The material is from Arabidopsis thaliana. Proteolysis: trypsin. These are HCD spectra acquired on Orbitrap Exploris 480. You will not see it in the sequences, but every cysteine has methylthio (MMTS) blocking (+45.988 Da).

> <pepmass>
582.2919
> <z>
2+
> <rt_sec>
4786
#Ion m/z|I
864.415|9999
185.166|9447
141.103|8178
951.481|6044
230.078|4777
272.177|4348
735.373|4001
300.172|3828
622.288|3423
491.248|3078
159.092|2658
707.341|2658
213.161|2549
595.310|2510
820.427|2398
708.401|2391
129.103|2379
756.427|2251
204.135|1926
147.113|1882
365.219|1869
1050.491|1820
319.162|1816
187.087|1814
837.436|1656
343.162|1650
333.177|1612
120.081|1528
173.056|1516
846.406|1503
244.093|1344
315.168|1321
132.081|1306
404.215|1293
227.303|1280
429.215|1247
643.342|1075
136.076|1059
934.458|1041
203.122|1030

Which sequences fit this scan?
LWELMSAGEK
Posterior probability: 98%

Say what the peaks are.
y1-H2O (129.103), y1 (147.113), Imm-W (159.092), a2 (272.177), b2 (300.172), y3-H2O (315.168), y3 (333.177), y4 (404.215), b3 (429.215), y5 (491.248), y6 (622.288), y7 (735.373), y8-H2O (846.406), y8 (864.415), y9 (1050.491)

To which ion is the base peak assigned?
Ion y8 is the peak at m/z 864.415: the last 8 residues (ELMSAGEK), charge 1+.

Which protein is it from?
DEAD-box ATP-dependent RNA helicase 13 (RH13, Q93Y39), residues 340 to 349 (not unique: other genes encoding it, 2).

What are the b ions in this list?
b2 and b3.

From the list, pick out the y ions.
y1, y3, y4, y5, y6, y7, y8 and y9.